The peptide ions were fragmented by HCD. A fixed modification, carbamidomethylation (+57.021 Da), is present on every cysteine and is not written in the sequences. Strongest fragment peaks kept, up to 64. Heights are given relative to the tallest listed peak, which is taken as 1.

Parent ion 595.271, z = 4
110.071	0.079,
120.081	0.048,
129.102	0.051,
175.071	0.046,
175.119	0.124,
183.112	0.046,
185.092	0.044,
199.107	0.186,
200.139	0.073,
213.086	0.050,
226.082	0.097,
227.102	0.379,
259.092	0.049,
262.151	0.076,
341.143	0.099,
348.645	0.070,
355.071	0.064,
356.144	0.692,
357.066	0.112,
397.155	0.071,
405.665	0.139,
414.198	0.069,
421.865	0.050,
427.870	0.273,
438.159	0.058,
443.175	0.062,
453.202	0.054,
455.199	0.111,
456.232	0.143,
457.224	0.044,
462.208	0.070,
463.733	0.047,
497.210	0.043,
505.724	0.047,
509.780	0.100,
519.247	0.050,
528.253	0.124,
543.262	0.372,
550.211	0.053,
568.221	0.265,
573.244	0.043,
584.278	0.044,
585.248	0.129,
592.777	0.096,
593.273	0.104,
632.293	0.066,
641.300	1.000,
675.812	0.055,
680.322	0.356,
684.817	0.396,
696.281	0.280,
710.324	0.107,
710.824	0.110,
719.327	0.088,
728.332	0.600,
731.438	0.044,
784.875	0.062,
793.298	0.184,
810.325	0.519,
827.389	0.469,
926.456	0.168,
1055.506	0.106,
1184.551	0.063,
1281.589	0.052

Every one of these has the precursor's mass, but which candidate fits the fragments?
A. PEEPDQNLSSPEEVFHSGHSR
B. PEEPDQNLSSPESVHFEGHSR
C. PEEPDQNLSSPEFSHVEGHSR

Best fit: A
How many b and y ions match? 24 for A, 19 for B and 19 for C.

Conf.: secure
Fragment assignments: 110.071 = H immonium | 120.081 = F immonium | 175.071 = int. SS | 175.119 = y1 | 185.092 = int. SP | 199.107 = a2 | 213.086 = int. PD | 227.102 = b2 | 259.092 = int. EE | 262.151 = y2 | 341.143 = int. PDQ | 356.144 = b3 | 414.198 = y7^2 | 427.870 = y11^3 | 443.175 = int. SPEE | 456.232 = y4 | 463.733 = y8^2 | 519.247 = y9-H2O^2 | 528.253 = y9^2 | 543.262 = y5 | 550.211 = b5-H2O | 568.221 = b5 | 592.777 = y10^2 | 593.273 = y10^2 iso1 | 632.293 = y11-H2O^2 | 641.300 = y11^2 | 675.812 = y12-H2O^2 | 680.322 = y6 | 684.817 = y12^2 | 696.281 = b6 | 719.327 = y13-H2O^2 | 728.332 = y13^2 | 784.875 = y14^2 | 793.298 = b7-NH3 | 810.325 = b7 | 827.389 = y7 | 926.456 = y8 | 1055.506 = y9 | 1184.551 = y10 | 1281.589 = y11